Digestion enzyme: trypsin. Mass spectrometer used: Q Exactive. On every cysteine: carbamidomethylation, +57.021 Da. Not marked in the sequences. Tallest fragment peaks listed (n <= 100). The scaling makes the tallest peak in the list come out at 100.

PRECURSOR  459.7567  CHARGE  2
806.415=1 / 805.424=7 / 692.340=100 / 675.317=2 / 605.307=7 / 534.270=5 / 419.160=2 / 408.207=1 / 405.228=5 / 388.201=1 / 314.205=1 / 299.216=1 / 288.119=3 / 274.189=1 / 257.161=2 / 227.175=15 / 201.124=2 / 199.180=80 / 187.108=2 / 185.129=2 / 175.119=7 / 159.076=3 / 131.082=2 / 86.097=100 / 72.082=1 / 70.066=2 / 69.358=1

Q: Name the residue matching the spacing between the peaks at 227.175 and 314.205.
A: The observed gap, 87.030, agrees with the residue mass of serine (S), 87.032.

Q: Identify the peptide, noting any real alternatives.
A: LISAEMVR 0.99

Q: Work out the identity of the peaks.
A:
imm. L/I: 86.097
y6: 692.340
a2: 199.180
b2: 227.175
y5: 605.307
y1: 175.119
y7: 805.424
y4: 534.270
y3: 405.228
internal SA: 159.076
internal SAE: 288.119
y2-17: 257.161
internal SA-28: 131.082
internal SAEM: 419.160
internal IS: 201.124
y6-17: 675.317
imm. V: 72.082
y2: 274.189
y3-17: 388.201
b3: 314.205

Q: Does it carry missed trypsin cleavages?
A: No.